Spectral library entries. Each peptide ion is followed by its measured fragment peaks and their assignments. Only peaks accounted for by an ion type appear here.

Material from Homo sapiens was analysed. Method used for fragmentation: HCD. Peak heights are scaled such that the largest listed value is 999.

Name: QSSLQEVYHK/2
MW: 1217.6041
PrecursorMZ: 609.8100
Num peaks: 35
110.072 287 imm. H
129.103 181 y1-H2O+
130.087 124 y1-NH3+
147.113 239 y1+
188.103 127 a2+
198.088 140 b2-H2O+
199.072 92 b2-NH3+
216.099 231 b2+
229.118 265 int(EV)
266.161 258 y2-H2O+
284.172 409 y2+
285.121 103 b3-H2O+
301.130 198 int(YH)
353.183 99 int(LQE-H2O)
371.193 232 int(LQE)
393.693 113 y6-NH3++
399.187 221 b4-NH3+
447.236 430 y3+
527.252 99 b5-NH3+
537.264 99 y9-NH3++
546.304 275 y4+
600.805 970 precursor-H2O++
601.303 999 precursor-H2O++ 13C
655.305 105 b6-H2O+
656.293 219 b6-NH3+
657.334 165 y5-H2O+
675.347 466 y5+
754.372 192 b7-H2O+
785.392 95 y6-H2O+
786.381 395 y6-NH3+
803.404 370 y6+
916.487 144 y7+
917.440 222 b8-H2O+
1003.521 293 y8+
1090.561 118 y9+
Certainty: 99%

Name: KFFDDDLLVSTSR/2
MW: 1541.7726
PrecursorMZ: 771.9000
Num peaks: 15
120.081 601 imm. F
175.120 338 y1+
258.163 58 b2-H2O+
276.171 247 b2+
405.228 97 b3-H2O+
450.232 358 y4+
538.266 72 b4+
549.302 232 y5+
662.386 210 y6+
775.470 299 y7+
890.508 96 y8+
1005.529 255 y9+
1120.550 302 y10+
1267.619 999 y11+
1414.692 396 y12+
Certainty: 90%